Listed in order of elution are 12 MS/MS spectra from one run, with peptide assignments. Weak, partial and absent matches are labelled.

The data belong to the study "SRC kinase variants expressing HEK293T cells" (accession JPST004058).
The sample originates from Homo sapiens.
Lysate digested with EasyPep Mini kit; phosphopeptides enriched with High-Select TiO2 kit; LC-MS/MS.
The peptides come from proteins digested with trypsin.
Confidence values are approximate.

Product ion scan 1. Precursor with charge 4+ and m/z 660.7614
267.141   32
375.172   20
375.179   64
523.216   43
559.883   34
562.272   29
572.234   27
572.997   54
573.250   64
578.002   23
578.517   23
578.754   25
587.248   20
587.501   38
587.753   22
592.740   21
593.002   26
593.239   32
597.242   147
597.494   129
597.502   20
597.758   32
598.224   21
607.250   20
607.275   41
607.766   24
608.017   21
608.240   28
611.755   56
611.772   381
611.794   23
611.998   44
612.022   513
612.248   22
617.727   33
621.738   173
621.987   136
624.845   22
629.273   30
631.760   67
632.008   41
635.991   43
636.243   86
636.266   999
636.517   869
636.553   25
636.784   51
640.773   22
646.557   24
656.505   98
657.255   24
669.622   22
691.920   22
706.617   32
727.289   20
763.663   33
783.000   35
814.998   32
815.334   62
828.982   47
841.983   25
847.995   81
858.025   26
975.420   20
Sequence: VGPGNHGT[+79.9663]EGSGGERHS[+79.9663]DTDSDRR (prob. 30%); else VGPGNHGTEGS[+79.9663]GGERHS[+79.9663]DTDSDRR (prob. 20%)
Fragment annotation for the first candidate:
| m/z | ion |
|---|---|
| 267.141 | y4++ |
| 375.179 | y6++ |
| 523.216 | y13+++ |
| 562.272 | b6 |
| 621.738 | y22++++ |
| 621.987 | y22++++ 13C |
| 635.991 | y23++++ |
| 636.243 | y23++++ 13C |
| 636.266 | precursor-H3PO4++++ |
| 636.517 | precursor-H3PO4++++ 13C |
| 656.505 | precursor-NH3++++ |
| 727.289 | y11++ |
| 975.420 | b11-H3PO4 |

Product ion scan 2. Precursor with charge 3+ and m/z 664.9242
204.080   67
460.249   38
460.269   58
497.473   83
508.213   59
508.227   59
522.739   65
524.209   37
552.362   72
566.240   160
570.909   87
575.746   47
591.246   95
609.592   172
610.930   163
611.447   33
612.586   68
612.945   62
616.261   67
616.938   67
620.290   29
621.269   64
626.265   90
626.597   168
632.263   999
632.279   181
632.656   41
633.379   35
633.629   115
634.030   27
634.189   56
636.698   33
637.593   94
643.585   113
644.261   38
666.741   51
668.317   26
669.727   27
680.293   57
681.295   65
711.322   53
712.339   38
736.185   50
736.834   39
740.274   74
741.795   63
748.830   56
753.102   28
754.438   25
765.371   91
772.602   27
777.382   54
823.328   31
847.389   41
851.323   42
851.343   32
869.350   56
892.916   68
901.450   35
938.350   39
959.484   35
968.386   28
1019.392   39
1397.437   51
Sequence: S[+79.9663]EEAHAEDSVM[+15.9949]DHHFR (prob. 90%)
Modified residues: phosphorylation on S1 and oxidation on M11
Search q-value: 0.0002
From protein: SERPINE1 mRNA-binding protein 1 (SERBP1, Q8NC51)
Taxon: Homo sapiens
Stretches of unproven order: S1-E2, E3-A4, A6-D8, S9-M11, H13-R16
Fragment annotation:
| m/z | ion |
|---|---|
| 522.739 | y8++ |
| 566.240 | y14+++ |
| 632.263 | precursor-H3PO4+++ |
| 634.189 | b5 |
| 680.293 | y11++ |
| 711.322 | y5 |
| 748.830 | y12++ |
| 851.323 | b8-H3PO4 |
| 938.350 | b9-H3PO4 |
| 1397.437 | b12 |

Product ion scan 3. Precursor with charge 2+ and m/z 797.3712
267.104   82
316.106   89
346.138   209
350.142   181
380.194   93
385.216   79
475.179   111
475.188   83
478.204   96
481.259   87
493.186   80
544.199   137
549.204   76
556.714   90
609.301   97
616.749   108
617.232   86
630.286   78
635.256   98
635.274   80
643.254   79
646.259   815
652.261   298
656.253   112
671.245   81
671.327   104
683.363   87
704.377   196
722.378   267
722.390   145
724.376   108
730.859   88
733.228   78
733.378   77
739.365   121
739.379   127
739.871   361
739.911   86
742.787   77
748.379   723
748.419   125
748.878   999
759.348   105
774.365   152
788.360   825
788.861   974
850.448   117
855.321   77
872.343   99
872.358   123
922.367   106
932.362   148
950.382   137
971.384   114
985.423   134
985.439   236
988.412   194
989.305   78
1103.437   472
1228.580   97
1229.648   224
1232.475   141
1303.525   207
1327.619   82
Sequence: EHTQLLQQS[+79.9663]SSQK (prob. 35%); else EHTQLLQQSS[+79.9663]SQK (prob. 35%); else EHTQLLQQSSS[+79.9663]QK (prob. 25%)
From protein: E3 ubiquitin-protein ligase LRSAM1 (LRSAM1, Q6UWE0)
Taxon: Homo sapiens
Fragment annotation for the first candidate:
| m/z | ion |
|---|---|
| 267.104 | b2 |
| 350.142 | b3-H2O |
| 478.204 | b4-H2O |
| 609.301 | b5 |
| 704.377 | b6-H2O |
| 722.378 | b6 |
| 748.379 | precursor-H3PO4++ |
| 748.878 | precursor-H3PO4++ 13C |
| 774.365 | y7-H3PO4 |
| 788.360 | precursor-H2O++ |
| 788.861 | precursor-NH3++ |
| 850.448 | b7 |
| 855.321 | y7-NH3 |
| 872.358 | y7 |
| 985.439 | y8 |
| 1229.648 | y11-H3PO4 |
| 1327.619 | y11 |

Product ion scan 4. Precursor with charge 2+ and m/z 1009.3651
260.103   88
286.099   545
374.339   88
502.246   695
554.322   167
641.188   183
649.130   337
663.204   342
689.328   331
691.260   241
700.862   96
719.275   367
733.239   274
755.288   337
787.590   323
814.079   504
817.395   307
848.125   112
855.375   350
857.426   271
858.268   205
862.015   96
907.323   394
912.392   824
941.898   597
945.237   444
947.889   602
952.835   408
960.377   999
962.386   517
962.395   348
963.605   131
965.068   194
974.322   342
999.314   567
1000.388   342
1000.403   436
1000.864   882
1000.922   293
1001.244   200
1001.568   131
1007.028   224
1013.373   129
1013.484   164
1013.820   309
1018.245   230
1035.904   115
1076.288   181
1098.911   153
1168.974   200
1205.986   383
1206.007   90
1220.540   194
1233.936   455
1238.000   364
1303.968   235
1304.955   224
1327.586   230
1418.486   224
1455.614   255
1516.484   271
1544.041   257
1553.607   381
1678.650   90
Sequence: GHT[+79.9663]ASES[+79.9663]DEQQWPEEK (prob. 35%); else GHT[+79.9663]AS[+79.9663]ESDEQQWPEEK (prob. 15%); else GHTAS[+79.9663]ES[+79.9663]DEQQWPEEK (prob. 10%)
Fragment annotation for the first candidate:
| m/z | ion |
|---|---|
| 502.246 | y4 |
| 663.204 | b6 |
| 945.237 | b8 |
| 960.377 | precursor-H3PO4++ |
| 1000.864 | precursor-NH3++ |
| 1418.486 | b12-H3PO4 |
| 1516.484 | b12 |
| 1553.607 | y12-H2O |

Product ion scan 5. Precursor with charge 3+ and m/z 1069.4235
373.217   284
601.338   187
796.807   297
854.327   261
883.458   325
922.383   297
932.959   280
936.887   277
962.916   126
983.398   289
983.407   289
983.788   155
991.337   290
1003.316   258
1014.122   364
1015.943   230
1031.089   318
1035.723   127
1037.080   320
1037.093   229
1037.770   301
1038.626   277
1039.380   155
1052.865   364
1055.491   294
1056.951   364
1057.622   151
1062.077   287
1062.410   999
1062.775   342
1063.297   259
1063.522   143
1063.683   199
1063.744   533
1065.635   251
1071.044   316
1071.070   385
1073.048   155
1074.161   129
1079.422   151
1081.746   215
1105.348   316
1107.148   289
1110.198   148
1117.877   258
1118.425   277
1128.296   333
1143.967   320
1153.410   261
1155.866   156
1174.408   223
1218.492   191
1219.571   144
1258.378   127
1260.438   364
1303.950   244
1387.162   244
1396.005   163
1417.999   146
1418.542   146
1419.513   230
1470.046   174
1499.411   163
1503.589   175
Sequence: none found

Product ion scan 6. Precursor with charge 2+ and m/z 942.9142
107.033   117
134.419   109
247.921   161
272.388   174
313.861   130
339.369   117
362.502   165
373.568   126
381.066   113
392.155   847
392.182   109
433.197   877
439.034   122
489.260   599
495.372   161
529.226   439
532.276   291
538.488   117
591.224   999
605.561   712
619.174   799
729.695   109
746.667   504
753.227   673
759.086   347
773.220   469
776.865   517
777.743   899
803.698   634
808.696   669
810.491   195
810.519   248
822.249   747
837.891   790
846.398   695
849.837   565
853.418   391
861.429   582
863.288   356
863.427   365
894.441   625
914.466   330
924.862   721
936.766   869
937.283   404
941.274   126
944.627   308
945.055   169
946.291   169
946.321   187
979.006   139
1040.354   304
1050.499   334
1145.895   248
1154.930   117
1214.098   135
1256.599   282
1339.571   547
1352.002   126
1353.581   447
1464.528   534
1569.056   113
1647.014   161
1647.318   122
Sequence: IPSTENS[+79.9663]SQEISVEER (prob. 30%); else IPSTENSS[+79.9663]QEISVEER (prob. 15%); else IPST[+79.9663]ENSSQEISVEER (prob. 10%); else IPS[+79.9663]TENSSQEISVEER (prob. 5%)
Fragment annotation for the first candidate:
| m/z | ion |
|---|---|
| 433.197 | y3 |
| 532.276 | y4 |
| 861.429 | y7 |
| 1339.571 | y11-H2O |
| 1353.581 | b12 |

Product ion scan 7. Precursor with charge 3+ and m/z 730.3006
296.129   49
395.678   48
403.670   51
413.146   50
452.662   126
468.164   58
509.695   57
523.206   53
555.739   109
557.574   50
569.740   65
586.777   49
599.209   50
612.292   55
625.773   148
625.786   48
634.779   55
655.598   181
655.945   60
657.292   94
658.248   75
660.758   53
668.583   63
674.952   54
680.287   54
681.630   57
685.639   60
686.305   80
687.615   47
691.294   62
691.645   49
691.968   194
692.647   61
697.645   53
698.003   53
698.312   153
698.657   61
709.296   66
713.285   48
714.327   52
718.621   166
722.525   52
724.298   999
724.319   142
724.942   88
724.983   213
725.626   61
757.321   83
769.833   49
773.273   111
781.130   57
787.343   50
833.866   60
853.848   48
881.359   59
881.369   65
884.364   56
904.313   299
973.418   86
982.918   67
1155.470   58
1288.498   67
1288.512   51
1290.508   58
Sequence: QPSDGMERPSSLMDSS[+79.9663]QEK (prob. 45%); else QPSDGMERPSSLMDS[+79.9663]SQEK (prob. 45%)
From protein: Regulation of nuclear pre-mRNA domain-containing protein 2 (RPRD2, Q5VT52)
Taxon: Homo sapiens
Fragment annotation for the first candidate:
| m/z | ion |
|---|---|
| 296.129 | b3-NH3 |
| 403.670 | y7-H3PO4++ |
| 452.662 | y7++ |
| 599.209 | b6-NH3 |
| 634.779 | b12-NH3++ |
| 658.248 | y5 |
| 687.615 | y18+++ |
| 697.645 | precursor-H3PO4+++ |
| 724.298 | precursor-H2O+++ |
| 757.321 | b14-H2O++ |
| 773.273 | y6 |
| 787.343 | y13++ |
| 881.359 | y15++ |
| 884.364 | b8-NH3 |
| 904.313 | y7 |
| 1155.470 | b11-NH3 |
| 1288.512 | y11 |

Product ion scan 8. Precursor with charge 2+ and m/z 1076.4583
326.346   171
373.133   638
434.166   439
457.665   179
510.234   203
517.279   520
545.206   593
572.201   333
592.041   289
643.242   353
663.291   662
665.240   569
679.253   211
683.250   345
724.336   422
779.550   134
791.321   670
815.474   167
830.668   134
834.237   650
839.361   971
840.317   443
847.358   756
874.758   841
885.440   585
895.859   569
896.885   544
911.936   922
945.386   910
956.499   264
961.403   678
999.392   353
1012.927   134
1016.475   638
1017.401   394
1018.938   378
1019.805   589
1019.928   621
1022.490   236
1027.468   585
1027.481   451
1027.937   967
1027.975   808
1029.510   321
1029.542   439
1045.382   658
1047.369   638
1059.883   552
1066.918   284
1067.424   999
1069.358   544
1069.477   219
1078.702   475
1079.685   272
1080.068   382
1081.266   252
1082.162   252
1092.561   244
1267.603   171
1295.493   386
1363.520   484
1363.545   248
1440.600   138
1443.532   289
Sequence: [-17.0265]-QAQQERDELADEIANSS[+79.9663]GK (prob. 30%); else [-17.0265]-QAQQERDELADEIANS[+79.9663]SGK (prob. 30%)
Fragment annotation for the first candidate:
| m/z | ion |
|---|---|
| 572.201 | y5 |
| 643.242 | y6 |
| 724.336 | b6 |
| 839.361 | b7 |
| 1027.481 | precursor-H3PO4++ |
| 1027.975 | precursor-H3PO4++ 13C |

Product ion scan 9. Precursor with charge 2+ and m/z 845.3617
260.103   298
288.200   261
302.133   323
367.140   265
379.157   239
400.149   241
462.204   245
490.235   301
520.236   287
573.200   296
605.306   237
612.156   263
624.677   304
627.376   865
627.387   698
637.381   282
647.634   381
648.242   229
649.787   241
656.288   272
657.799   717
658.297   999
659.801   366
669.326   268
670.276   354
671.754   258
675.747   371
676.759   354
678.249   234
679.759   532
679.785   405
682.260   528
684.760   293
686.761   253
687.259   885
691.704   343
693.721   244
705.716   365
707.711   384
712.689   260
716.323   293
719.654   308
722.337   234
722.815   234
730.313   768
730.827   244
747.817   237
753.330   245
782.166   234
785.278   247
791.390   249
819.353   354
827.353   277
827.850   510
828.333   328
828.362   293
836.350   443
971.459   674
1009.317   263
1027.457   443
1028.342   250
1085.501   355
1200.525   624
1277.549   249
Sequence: TEMQDNTY[+79.9663]PEILR (prob. 95%); else TEMQDNT[+79.9663]YPEILR (prob. 5%)
Modified residues: phosphorylation on Y8
From protein: ATP-dependent RNA helicase DHX15 (DHX15, O43143)
Taxon: Homo sapiens
Stretches of unproven order: T1-E2, M3-Q4, T7-Y8, P9-I11, L12-R13
Fragment annotation for the first candidate:
| m/z | ion |
|---|---|
| 288.200 | y2 |
| 627.387 | y5 |
| 656.288 | y10-NH3++ |
| 730.313 | y11++ |
| 836.350 | precursor-H2O++ |
| 971.459 | y7 |
| 1085.501 | y8 |
| 1200.525 | y9 |

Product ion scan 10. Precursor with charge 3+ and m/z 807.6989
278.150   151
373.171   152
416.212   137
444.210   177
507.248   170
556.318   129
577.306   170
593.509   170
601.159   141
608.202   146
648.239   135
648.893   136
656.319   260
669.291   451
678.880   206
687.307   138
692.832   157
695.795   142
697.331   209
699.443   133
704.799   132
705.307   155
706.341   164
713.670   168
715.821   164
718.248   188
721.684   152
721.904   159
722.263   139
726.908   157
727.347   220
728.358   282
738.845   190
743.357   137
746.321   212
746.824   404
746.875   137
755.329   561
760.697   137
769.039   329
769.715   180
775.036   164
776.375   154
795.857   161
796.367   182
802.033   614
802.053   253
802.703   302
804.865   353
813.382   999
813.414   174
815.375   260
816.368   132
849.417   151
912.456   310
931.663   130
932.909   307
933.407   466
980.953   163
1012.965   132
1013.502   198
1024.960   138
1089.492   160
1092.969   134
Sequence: AATEALGEKS[+79.9663]PDSATVSGYDIMK (prob. 65%); else AATEALGEKSPDS[+79.9663]ATVSGYDIMK (prob. 25%)
From protein: Myosin phosphatase Rho-interacting protein (MPRIP, Q6WCQ1)
Taxon: Homo sapiens
Fragment annotation for the first candidate:
| m/z | ion |
|---|---|
| 278.150 | y2 |
| 373.171 | b4 |
| 416.212 | a5 |
| 444.210 | b5 |
| 507.248 | y9++ |
| 669.291 | b13++ |
| 695.795 | b14-H2O++ |
| 704.799 | b14++ |
| 706.341 | b15-H3PO4++ |
| 743.357 | b8 |
| 746.321 | b15-H2O++ |
| 746.824 | b15-NH3++ |
| 755.329 | b15++ |
| 775.036 | precursor-H3PO4+++ |
| 795.857 | b16-H2O++ |
| 796.367 | y7-NH3 |
| 802.033 | precursor-NH3+++ |
| 804.865 | b16++ |
| 813.382 | y7 |
| 912.456 | y8 |
| 932.909 | y17++ |
| 933.407 | y17++ 13C |
| 980.953 | y18-NH3++ |
| 1013.502 | y9 |
| 1024.960 | y19++ |
| 1089.492 | y20++ |

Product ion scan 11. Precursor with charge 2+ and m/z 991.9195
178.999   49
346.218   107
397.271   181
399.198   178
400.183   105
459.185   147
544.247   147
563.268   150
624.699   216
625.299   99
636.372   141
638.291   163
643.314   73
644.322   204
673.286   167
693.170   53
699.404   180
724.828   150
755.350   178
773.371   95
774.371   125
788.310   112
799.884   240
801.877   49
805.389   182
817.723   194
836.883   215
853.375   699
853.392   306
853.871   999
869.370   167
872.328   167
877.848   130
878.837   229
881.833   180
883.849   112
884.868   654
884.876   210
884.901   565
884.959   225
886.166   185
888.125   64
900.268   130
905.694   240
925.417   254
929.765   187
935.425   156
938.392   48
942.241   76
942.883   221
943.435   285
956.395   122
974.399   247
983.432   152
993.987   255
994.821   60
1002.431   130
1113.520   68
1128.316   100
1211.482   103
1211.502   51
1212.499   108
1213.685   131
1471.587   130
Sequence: VDPSLMEDS[+79.9663]DDGPSLPTK (prob. 75%); else VDPSLMEDSDDGPSLPT[+79.9663]K (prob. 5%)
From protein: Protein RER1 (RER1, O15258)
Taxon: Homo sapiens
Fragment annotation for the first candidate:
| m/z | ion |
|---|---|
| 625.299 | b6-H2O |
| 643.314 | b6 |
| 699.404 | y7 |
| 869.370 | b8-H2O |
| 884.868 | y16++ |
| 956.395 | b9-H3PO4 |
| 1113.520 | y11-H3PO4 |
| 1211.482 | y11 |
| 1471.587 | y13 |

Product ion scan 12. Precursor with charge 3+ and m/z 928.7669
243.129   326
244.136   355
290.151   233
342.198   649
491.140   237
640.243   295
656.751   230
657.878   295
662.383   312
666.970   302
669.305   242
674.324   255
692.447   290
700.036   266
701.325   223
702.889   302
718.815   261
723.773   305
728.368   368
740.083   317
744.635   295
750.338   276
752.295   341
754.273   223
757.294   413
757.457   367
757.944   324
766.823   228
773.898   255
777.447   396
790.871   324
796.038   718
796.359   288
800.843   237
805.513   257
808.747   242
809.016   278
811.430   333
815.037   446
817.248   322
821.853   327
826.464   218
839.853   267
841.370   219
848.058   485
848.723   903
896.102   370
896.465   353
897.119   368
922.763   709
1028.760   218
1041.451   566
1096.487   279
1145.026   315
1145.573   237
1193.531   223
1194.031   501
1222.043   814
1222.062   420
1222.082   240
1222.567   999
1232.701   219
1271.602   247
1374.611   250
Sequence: ELVGPPLAETVFT[+79.9663]PKTS[+79.9663]PENVQDR (prob. 40%); else ELVGPPLAETVFTPKT[+79.9663]S[+79.9663]PENVQDR (prob. 35%); else ELVGPPLAETVFT[+79.9663]PKT[+79.9663]SPENVQDR (prob. 10%)
From protein: E3 SUMO-protein ligase RanBP2 (RANBP2, P49792)
Taxon: Homo sapiens
Fragment annotation for the first candidate:
| m/z | ion |
|---|---|
| 243.129 | b2 |
| 290.151 | y2 |
| 342.198 | b3 |
| 757.294 | y12-H2O++ |
| 777.447 | b8 |
| 790.871 | y13-H3PO4++ |
| 815.037 | y21+++ |
| 839.853 | y13++ |
| 848.058 | y22+++ |
| 896.102 | precursor-H3PO4+++ |
| 922.763 | precursor-H2O+++ |
| 1096.487 | y18++ |
| 1145.026 | y19++ |
| 1193.531 | y20++ |
| 1194.031 | y20++ 13C |
| 1222.043 | y21++ |
| 1271.602 | y22++ |